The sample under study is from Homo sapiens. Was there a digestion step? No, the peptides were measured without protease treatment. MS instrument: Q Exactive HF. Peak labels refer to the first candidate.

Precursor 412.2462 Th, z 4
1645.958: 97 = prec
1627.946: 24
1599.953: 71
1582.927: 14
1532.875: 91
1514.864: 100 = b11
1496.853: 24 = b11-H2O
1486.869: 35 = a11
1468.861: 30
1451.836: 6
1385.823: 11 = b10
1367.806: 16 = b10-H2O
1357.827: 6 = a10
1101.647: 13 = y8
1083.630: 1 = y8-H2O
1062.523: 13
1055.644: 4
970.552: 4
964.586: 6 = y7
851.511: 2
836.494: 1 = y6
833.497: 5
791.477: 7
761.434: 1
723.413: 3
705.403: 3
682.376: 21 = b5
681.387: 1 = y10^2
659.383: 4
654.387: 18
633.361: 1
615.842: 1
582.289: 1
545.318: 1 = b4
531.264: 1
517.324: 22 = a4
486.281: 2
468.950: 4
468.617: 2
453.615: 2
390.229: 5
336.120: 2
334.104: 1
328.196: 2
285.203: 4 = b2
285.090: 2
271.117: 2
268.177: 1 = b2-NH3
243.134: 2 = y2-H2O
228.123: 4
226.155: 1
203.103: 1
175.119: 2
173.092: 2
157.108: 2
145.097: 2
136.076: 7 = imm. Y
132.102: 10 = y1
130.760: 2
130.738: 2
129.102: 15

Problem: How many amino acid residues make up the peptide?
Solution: Residue count: 12.

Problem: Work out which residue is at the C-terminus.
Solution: Leucine or isoleucine, L/I.

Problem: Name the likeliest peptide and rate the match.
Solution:
1) RKPYHKKRKYEL: 99%

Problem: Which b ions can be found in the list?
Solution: b2, b4, b5, b10 and b11.

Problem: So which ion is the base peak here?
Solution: The peak at m/z 1514.864 is assigned to b11, which represents the first 11 residues (RKPYHKKRKYE), charge 1+.

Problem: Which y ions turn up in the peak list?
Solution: y1, y6, y7, y8 and y10.

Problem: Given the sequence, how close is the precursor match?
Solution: Computed m/z 412.2467, giving -1.2 ppm error.